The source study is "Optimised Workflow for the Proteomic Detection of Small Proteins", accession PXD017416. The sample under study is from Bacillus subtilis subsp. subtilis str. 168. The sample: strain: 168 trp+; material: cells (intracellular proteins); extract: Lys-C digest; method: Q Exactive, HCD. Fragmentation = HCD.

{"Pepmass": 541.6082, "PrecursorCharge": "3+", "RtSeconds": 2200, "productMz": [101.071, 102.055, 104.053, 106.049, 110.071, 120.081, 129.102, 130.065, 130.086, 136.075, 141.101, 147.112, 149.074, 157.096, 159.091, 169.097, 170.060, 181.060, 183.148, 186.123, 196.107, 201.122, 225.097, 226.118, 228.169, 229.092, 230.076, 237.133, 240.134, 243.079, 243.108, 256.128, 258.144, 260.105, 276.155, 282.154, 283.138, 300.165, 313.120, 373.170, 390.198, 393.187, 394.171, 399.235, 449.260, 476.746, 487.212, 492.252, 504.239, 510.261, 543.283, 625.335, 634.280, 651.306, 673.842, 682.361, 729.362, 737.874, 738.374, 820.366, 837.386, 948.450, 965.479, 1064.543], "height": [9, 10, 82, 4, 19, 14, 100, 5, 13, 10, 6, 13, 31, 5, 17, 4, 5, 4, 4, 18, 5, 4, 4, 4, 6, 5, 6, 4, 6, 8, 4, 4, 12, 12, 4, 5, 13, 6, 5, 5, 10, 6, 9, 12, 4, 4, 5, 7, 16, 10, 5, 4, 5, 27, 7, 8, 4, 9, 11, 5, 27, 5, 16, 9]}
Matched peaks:
mz,ion
147.112,y1 +K
276.155,y2 +E
390.198,y3 +N
504.239,y4 +N
651.306,y5 +F
837.386,y6 +W
965.479,y7 +K
1064.543,y8 +V
625.335,y10 2+ +GK
682.361,y11 2+ +N
260.105,b2 +MQ
129.102,y1-H2O
130.086,y1-NH3
258.144,y2-H2O
373.170,y3-NH3
487.212,y4-NH3
634.280,y5-NH3
820.366,y6-NH3
948.450,y7-NH3
673.842,y11-NH3 2+
737.874,y12-NH3 2+
243.079,b2-NH3
186.123,int GK
228.169,int KV
229.092,int NN
243.108,int QN
300.165,int NGK
399.235,int NGKV
101.071,immonium Q
102.055,immonium E
104.053,immonium M
120.081,immonium F
159.091,immonium W
738.374,y12-NH3 2+ M+1
Ranked matches:
  MQNGKVKWFNNEK (prob. 0.99)
Modifications: none
Formula: C72H111N21O20S
Calculated mass: 1621.8035 Da
Precursor error: -0.4 ppm
Taxon: Bacillus subtilis
Residues whose order the peaks leave open: M1-Q2, G4-K5